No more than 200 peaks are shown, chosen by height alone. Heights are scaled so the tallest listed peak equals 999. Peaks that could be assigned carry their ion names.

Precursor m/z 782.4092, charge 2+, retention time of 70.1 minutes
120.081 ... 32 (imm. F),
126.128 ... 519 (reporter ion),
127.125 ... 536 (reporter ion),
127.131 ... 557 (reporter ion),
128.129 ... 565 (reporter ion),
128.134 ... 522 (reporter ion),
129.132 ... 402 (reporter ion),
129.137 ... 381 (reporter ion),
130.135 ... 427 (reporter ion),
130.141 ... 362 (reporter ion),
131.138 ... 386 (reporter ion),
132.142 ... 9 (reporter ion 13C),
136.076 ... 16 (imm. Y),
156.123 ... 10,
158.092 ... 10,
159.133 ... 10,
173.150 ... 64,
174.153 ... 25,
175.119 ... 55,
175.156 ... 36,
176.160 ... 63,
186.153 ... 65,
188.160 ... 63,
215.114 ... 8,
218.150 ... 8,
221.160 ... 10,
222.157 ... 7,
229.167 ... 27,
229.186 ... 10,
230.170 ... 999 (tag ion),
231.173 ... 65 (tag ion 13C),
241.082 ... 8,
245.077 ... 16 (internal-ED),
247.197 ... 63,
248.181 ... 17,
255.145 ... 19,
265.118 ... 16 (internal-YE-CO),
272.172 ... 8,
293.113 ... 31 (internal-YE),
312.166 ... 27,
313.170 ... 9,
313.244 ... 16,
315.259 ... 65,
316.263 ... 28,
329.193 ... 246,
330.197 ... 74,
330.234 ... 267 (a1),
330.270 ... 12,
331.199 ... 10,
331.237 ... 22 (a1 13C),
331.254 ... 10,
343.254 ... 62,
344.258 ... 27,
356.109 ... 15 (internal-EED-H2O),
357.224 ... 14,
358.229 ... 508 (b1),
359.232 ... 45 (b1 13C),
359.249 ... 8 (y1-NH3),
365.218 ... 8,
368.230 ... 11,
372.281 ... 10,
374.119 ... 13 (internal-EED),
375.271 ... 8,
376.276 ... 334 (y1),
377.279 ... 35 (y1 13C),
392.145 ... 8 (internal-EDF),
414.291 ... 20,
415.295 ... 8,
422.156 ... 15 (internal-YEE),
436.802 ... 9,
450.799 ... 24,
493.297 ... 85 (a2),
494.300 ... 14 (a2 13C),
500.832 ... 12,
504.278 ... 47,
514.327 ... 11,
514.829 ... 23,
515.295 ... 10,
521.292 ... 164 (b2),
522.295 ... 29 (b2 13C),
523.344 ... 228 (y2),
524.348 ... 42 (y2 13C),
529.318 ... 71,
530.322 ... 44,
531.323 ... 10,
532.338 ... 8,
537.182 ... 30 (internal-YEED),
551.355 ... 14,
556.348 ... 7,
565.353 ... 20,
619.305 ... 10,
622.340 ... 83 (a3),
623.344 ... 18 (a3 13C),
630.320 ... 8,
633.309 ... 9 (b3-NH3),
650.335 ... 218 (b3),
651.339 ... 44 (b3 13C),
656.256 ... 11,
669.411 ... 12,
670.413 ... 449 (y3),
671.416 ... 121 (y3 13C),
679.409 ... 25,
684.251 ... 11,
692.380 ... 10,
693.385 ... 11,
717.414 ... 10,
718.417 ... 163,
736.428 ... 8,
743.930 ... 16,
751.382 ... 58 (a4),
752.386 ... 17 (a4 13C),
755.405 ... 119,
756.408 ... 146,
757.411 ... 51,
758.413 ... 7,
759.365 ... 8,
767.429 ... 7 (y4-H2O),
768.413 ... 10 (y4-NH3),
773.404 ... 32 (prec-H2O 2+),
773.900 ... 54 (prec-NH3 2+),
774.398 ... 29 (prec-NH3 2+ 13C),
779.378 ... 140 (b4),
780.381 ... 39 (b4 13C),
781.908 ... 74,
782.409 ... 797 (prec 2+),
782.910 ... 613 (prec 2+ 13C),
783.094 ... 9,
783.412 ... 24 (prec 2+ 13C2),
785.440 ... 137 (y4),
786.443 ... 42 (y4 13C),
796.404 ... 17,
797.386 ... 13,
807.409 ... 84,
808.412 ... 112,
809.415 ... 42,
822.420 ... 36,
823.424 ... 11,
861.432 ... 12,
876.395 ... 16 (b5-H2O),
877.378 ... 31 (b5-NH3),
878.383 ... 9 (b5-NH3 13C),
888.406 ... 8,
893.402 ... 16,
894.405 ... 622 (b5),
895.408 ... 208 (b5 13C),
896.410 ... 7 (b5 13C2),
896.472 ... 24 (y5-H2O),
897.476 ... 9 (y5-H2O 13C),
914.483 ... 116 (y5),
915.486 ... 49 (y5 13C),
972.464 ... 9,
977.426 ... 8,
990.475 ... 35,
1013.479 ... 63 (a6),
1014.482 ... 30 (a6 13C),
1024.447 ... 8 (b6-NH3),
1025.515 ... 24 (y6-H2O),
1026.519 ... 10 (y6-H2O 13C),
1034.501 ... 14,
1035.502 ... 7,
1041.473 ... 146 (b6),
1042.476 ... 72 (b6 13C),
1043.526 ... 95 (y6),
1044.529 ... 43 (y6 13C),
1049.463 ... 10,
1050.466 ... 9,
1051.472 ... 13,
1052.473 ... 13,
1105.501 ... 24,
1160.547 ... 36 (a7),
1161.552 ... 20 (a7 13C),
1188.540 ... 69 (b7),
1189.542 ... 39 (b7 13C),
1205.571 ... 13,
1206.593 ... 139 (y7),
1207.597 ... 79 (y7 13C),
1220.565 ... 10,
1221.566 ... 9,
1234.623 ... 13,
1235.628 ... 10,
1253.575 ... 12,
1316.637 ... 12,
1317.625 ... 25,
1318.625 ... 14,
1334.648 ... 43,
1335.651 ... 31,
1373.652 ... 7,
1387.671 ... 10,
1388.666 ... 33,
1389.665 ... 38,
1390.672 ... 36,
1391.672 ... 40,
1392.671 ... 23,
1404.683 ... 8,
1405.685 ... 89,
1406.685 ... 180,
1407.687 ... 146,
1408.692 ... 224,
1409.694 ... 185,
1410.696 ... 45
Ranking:
1. [+229.1629]-QYEEDFFK[+229.1629] 99%
PTMs: a TMT 6/10/11-plex tag on the N-terminus and a TMT 6/10/11-plex tag on K8; Elemental formula: C68[13C]8H108N12[15N]2O21; Calculated mass: 1562.8023 Da; Mass error: +1.0 ppm; Matched intensity: 76%; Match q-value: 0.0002; Precursor neutral mass: 1562.804 Da
Looks chimeric with: [+229.1629]-IADYDPLTDGPR, charge 2, m/z 781.41; its peaks: y1 175.12, y2 272.17, y3 329.19, b2 414.29, b3 529.32, b4 692.38, y7 755.41, b5 807.41

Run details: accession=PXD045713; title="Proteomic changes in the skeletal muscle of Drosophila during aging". Origin (species): Drosophila melanogaster. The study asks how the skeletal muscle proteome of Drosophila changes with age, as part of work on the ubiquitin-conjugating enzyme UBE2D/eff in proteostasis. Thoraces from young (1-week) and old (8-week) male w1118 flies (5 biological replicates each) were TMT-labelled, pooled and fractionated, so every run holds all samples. Conditions of this sample: run type: fraction series; strain: w1118; material: thorax (skeletal muscle), male; mixed conditions: age 1 week and 8 weeks; fraction: 8. Proteins were digested with trypsin. Mass spectrometer Orbitrap Fusion, fragmentation HCD.